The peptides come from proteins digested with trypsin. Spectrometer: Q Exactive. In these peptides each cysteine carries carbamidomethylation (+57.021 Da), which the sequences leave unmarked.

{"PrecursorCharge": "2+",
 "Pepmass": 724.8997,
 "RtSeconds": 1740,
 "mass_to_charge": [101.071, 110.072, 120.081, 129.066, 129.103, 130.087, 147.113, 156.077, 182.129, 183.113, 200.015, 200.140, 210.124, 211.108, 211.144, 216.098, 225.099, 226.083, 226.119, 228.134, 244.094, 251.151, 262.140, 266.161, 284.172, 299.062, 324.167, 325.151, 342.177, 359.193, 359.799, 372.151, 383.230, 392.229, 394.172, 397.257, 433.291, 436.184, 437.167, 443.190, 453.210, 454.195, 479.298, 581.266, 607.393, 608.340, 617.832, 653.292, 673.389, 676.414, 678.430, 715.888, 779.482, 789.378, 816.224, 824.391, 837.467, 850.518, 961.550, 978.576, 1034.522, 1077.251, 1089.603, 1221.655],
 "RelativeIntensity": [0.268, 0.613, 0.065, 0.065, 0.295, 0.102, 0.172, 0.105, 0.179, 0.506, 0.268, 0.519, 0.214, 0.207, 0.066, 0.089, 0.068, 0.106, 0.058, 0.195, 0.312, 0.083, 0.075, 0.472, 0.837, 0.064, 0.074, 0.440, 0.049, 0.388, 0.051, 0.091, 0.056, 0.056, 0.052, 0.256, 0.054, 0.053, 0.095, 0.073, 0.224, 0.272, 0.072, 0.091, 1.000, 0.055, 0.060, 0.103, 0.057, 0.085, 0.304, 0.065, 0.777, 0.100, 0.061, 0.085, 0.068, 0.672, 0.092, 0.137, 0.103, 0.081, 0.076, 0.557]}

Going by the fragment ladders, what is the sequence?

The precursor's neutral mass is 1447.785 Da, given m/z 724.8997 and charge 2+.

With water plus a proton (19.018) as the starting point, the y ladder from the C-terminus reads:
y1 147.113: +128.095 = K
y2 284.172: +137.059 = H
y3 397.257: +113.085 = L/I
y5 607.393: +210.136 = possibly L/I + P
y6 678.430: +71.037 = A
y7 779.482: +101.052 = T
y8 850.518: +71.036 = A
y9 978.576: +128.058 = Q
y11 1221.655: +243.079 = possibly D + Q, or E + N
Mass difference, last y ion to MH+: 227.14 = possibly A + R, or L/I + N, or Q + V

b ladder from the N-terminus, baseline proton = 1.007:
b2 228.134: +227.127 = possibly A + R, or L/I + N, or Q + V
b3 342.177: +114.043 = N

b 342.177 plus y 978.576 differs from the neutral mass plus two protons by 129.05 = E

That gives {227.127}NEQATA{210.136}LHK; these steps do not settle the rest. L = Leu or Ile.

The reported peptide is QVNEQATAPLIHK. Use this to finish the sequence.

227.127 = QV (calculated 227.127)
210.136 = PL (calculated 210.137)
Total: 1447.778 Da calculated, 1447.785 Da from the precursor.

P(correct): 99%
Assignments: y(1) = 147.11; y(2) = 284.17; y(3) = 397.26; y(5) = 607.39; y(6) = 678.43; y(7) = 779.48; y(8) = 850.52; y(9) = 978.58; y(11) = 1221.66; b(2) = 228.13; b(3) = 342.18; y(1)-H2O = 129.10; y(1)-NH3 = 130.09; y(2)-H2O = 266.16; y(9)-NH3 = 961.55; y(10)-H2O = 1089.60; b(2)-H2O = 210.12; b(2)-NH3 = 211.11; b(3)-H2O = 324.17; b(3)-NH3 = 325.15; b(4)-H2O = 453.21; b(4)-NH3 = 454.20; b(5)-H2O = 581.27; b(6)-NH3 = 653.29; b(8)-H2O = 824.39; b(10)-H2O = 1034.52; a(1) = 101.07; a(2) = 200.14; prec-H2O²⁺ = 715.89; internal-PL = 211.14; internal-NE-CO = 216.10; internal-NE-H2O = 226.08; internal-NE = 244.09; internal-IH = 251.15; internal-NEQ = 372.15; internal-TAPL = 383.23; internal-NEQA = 443.19; imm(H) = 110.07